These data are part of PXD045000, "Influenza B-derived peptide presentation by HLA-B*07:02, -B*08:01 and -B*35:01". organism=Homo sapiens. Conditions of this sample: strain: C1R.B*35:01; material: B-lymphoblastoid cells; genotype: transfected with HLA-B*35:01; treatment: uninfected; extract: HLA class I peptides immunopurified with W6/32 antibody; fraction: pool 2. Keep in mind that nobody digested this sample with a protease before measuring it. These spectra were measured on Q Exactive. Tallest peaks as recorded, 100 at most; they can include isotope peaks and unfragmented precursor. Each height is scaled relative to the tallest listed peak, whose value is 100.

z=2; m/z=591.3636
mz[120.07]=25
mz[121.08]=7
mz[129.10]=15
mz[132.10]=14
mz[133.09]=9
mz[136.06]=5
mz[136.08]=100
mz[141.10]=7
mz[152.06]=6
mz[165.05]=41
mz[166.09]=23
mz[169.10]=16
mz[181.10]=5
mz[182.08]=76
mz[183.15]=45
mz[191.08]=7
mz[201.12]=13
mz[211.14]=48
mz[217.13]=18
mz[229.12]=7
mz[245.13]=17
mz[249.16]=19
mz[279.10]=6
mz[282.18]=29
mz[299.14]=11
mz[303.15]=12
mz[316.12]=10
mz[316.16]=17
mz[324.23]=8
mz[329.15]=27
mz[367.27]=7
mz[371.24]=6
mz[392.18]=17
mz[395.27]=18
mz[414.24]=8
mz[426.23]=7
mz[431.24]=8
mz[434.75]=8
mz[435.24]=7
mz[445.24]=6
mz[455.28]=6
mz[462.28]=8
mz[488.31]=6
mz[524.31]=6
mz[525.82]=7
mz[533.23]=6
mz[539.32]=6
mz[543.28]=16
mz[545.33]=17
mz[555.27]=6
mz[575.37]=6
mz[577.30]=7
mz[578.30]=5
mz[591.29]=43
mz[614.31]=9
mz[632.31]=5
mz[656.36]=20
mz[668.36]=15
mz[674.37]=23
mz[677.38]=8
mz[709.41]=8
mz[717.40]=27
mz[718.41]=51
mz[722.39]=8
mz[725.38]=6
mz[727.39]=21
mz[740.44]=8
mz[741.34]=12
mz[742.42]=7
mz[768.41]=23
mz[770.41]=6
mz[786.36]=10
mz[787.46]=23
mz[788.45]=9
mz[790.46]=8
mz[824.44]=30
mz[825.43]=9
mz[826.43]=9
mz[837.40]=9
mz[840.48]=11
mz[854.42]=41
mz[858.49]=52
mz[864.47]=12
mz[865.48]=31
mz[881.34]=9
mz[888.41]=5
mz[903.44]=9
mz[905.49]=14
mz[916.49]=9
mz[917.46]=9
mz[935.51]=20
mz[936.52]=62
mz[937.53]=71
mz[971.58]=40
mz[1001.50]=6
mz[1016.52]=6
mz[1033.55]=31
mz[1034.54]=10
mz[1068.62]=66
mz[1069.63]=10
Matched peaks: 132.10 is y1, 488.31 is y4, 545.33 is y5, 674.37 is y6, 787.46 is y7, 858.49 is y8, 971.58 is y9, 1068.62 is y10, 211.14 is b2, 324.23 is b3, 395.27 is b4, 937.53 is b9, 525.82 is b10²⁺, 656.36 is y6-H2O, 840.48 is y8-H2O, 183.15 is a2, 367.27 is a4, 282.18 is int(PLA), 414.24 is int(GKDL)
Leading candidate: IPLALEGKDLL
Confidence in the match: 0.99
Molecular formula: C55H96N12O16 | Precursor mass error: +5.0 ppm | Explained intensity: 29% | Source protein: Probable ATP-dependent RNA helicase DDX56 (DDX56, Q9NY93) | Protein's organism: Homo sapiens | Measured neutral mass: 1180.713 Da
Likely interfering peptide: LPLSQEGEFY (2+, m/z 591.79): 182.08 is y1, 329.15 is y2, 539.32 is b5, 668.36 is b6, 725.38 is b7, 854.42 is b8, 1001.50 is b9